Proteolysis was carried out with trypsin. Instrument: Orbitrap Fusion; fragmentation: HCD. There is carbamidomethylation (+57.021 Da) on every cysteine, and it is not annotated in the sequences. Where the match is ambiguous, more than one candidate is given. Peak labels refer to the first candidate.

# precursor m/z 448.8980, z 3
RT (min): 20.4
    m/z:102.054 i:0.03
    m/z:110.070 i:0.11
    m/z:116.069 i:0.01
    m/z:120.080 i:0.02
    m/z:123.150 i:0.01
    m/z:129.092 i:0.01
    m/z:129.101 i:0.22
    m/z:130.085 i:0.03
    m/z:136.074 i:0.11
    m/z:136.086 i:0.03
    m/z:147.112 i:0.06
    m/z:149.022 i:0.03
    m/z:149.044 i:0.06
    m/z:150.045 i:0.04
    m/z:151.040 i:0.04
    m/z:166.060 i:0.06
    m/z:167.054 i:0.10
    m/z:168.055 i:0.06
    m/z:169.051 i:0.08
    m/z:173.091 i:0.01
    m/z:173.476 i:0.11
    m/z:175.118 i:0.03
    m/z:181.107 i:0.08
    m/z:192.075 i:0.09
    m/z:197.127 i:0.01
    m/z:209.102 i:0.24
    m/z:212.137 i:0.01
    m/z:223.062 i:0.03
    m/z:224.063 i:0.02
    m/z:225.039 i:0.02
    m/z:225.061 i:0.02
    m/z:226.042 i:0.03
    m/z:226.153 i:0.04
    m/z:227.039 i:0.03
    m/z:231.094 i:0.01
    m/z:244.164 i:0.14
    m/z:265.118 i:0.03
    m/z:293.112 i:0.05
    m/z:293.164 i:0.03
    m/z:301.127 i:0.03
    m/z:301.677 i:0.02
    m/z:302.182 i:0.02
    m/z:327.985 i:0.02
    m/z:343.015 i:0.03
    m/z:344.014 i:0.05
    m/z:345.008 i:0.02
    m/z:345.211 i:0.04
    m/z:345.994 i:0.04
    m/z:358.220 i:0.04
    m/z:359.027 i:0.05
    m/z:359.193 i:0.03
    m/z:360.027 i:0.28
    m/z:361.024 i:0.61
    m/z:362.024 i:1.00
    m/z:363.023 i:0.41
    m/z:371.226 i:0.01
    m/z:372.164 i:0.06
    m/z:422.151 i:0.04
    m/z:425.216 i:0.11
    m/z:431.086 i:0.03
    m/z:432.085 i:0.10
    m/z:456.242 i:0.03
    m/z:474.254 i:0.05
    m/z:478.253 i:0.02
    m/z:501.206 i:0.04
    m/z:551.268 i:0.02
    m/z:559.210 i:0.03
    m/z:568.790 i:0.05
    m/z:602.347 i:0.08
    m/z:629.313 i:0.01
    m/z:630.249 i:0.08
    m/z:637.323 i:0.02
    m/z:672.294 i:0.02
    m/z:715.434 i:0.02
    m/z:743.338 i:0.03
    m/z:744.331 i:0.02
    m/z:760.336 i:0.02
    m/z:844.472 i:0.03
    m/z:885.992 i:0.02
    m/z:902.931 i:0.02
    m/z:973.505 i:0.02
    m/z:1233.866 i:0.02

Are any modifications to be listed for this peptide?
None to report.

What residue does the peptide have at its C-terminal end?
That is lysine (K).

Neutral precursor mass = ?
Mass (neutral) 1343.672 Da, computed as (m/z − 1.00728) × 3.

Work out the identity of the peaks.
147.112,y1
244.164,y2
345.211,y3
474.254,y4
602.347,y5
301.677,y5^2
715.434,y6
358.220,y6^2
844.472,y7
973.505,y8
568.790,y9^2
637.323,y10^2
425.216,y10^3
209.102,b2
372.164,b3
501.206,b4
630.249,b5
743.338,b6
551.268,b9^2
129.101,y1-H2O
130.085,y1-NH3
226.153,y2-H2O
456.242,y4-H2O
293.164,y5-NH3^2
478.253,y8-H2O^2
181.107,a2
359.193,int KET
371.226,int EIK
422.151,int YEE
559.210,int HYEE
102.054,immonium E
110.070,immonium H
136.074,immonium Y

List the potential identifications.
AHYEEIKETPK - high, 99%